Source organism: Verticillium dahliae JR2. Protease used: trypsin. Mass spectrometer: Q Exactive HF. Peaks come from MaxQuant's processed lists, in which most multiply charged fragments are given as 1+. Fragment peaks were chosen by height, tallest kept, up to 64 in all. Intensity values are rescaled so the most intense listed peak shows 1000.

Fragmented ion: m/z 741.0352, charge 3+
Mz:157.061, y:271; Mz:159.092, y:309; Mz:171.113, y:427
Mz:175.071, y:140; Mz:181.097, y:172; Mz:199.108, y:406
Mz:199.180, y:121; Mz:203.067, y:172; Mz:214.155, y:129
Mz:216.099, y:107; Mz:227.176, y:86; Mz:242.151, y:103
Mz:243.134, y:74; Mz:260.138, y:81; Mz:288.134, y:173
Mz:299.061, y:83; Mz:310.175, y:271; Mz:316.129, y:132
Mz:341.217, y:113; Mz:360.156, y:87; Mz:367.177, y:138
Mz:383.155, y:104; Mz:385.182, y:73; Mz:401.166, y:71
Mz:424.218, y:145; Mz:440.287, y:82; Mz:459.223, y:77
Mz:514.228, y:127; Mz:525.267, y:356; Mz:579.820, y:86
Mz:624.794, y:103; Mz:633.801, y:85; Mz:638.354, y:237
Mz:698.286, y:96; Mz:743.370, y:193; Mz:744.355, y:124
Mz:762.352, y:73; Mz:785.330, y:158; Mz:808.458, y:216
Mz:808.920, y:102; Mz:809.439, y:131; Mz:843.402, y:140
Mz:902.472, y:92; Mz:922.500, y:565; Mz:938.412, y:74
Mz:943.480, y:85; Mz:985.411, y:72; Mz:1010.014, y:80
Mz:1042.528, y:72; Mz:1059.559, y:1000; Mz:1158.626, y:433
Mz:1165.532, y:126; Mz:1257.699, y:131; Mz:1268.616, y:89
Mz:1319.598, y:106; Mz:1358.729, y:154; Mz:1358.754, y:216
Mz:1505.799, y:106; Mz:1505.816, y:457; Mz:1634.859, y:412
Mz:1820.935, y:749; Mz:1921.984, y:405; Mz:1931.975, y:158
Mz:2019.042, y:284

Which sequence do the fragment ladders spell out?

With m/z 741.0352 and charge 3+, the precursor has a neutral mass of 2220.084 Da.

y ladder, read from the C-terminal end, beginning with water plus a proton (19.018):
y2 310.175: +291.157 = a gap that may be K + Y (this step gives no order)
y3 424.218: +114.043 = N
y4 525.267: +101.049 = T
y5 638.354: +113.087 = L/I
y7 808.458: +170.104 = a gap that may be A + V, or G + L/I (this step gives no order)
y8 922.500: +114.042 = N
y9 1059.559: +137.059 = H
y10 1158.626: +99.067 = V
y11 1257.699: +99.073 = V
y12 1358.754: +101.055 = T
y13 1505.816: +147.062 = F
y14 1634.859: +129.043 = E
y15 1820.935: +186.076 = W
y16 1921.984: +101.049 = T
y17 2019.042: +97.058 = P
Mass difference, last y ion to MH+: 202.05 = a gap that may be D + S (this step gives no order)

With a proton (1.007) as the starting point, the b ladder from the N-terminus reads:
b2 203.067: +202.060 = a gap that may be A + M, or D + S (this step gives no order)
b4 401.166: +198.099 = a gap that may be P + T (this step gives no order)

Putting the steps together: <gap 202.060>PTWEFTVVHN<gap 170.104>LTN<gap 291.157>. This is not a full sequence. L is written for L/I.

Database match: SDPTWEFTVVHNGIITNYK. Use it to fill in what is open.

The gap of 202.060 is SD, calculated 202.059.
The gap of 170.104 is GI, calculated 170.106.
The gap of 291.157 is YK, calculated 291.158.
The whole peptide comes to 2220.085 Da, against 2220.084 measured.

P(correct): 99%
Matched peaks: 159.092 (imm(W)), 171.113 (GI internal), 175.071 (a2), 181.097 (PT-H2O internal), 199.108 (PT internal), 199.180 (II-CO internal), 203.067 (b2), 216.099 (TN internal), 227.176 (II internal), 260.138 (TW-CO internal), 288.134 (TW internal), 310.175 (y2), 316.129 (WE internal), 383.155 (b4-H2O), 401.166 (b4), 424.218 (y3), 514.228 (PTWE internal), 525.267 (y4), 579.820 (y10^2), 638.354 (y5), 698.286 (b6-H2O), 762.352 (PTWEFT internal), 808.458 (y7), 808.920 (y14-H2O^2), 922.500 (y8), 1010.014 (y17^2), 1042.528 (y9-NH3), 1059.559 (y9), 1158.626 (y10), 1257.699 (y11), 1358.754 (y12), 1505.816 (y13), 1634.859 (y14), 1820.935 (y15), 1921.984 (y16), 2019.042 (y17)